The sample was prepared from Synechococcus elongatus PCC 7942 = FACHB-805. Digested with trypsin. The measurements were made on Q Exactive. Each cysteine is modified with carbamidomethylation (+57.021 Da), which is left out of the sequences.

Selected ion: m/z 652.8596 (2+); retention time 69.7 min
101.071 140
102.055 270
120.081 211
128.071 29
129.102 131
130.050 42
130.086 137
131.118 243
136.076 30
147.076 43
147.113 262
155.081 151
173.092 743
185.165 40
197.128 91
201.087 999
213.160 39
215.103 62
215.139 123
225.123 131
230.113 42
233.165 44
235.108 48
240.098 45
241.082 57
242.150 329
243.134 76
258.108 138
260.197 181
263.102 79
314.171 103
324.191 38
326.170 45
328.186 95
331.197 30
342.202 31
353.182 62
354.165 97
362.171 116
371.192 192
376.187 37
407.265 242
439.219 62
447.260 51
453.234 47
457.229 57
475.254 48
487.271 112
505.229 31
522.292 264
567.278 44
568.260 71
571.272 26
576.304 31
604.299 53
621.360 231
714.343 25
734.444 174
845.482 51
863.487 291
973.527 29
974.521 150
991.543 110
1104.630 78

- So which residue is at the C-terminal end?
  The residue is lysine (K).

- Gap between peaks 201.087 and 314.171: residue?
  gap=113.084; residue=leucine or isoleucine (L/I); residue mass=113.084

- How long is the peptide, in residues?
  Length: 11 residues.

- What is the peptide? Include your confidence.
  {"AELQEIVDFLK": "confident"}

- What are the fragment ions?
  147.11 y1+ +K, 260.20 y2+ +L, 407.27 y3+ +F, 522.29 y4+ +D, 621.36 y5+ +V, 734.44 y6+ +I, 863.49 y7+ +E, 991.54 y8+ +Q, 1104.63 y9+ +L, 201.09 b2+ +AE, 314.17 b3+ +L, 571.27 b5+ +QE, 129.10 y1-H2O+, 130.09 y1-NH3+, 845.48 y7-H2O+, 973.53 y8-H2O+, 974.52 y8-NH3+, 487.27 y8-H2O++, 173.09 a2+, 185.17 int(IV-CO), 213.16 int(IV), 215.10 int(VD), 215.14 int(EL-CO), 225.12 int(EL-H2O), 230.11 int(QE-CO), 235.11 int(DF-CO), 240.10 int(QE-H2O), 242.15 int(LQ), 243.13 int(EL), 258.11 int(QE), 263.10 int(DF), 324.19 int(EIV-H2O), 328.19 int(IVD), 342.20 int(EIV), 353.18 int(ELQ-H2O), 362.17 int(VDF), 371.19 int(ELQ), 376.19 int(DFL), 457.23 int(EIVD), 475.25 int(IVDF), 101.07 imm(Q), 102.06 imm(E), 120.08 imm(F)

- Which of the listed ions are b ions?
  b2, b3 and b5.

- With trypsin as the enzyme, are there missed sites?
  It has none.

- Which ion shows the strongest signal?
  That's b2+ at m/z 201.087, in other words the first 2 residues (AE), charge 1+.